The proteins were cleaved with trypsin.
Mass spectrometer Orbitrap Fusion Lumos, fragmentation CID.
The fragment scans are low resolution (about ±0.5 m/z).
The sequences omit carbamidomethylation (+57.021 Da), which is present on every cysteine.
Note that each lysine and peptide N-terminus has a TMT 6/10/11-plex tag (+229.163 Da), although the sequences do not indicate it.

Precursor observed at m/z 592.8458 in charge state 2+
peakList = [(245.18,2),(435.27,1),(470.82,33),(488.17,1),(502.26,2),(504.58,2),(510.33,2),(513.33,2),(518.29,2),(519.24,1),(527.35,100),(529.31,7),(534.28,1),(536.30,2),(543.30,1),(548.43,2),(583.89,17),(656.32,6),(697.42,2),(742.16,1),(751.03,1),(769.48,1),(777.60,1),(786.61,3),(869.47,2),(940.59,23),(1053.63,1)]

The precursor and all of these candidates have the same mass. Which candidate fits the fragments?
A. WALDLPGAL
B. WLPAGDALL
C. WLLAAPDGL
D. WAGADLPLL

B, WLPAGDALL. Matching b and y ions: 2 for A, 9 for B, 5 for C and 4 for D.

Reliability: very strong
Annotation: 245.18 y2, 656.32 y7, 529.31 b2, 697.42 b4, 869.47 b6, 940.59 b7, 1053.63 b8, 583.89 prec-H2O++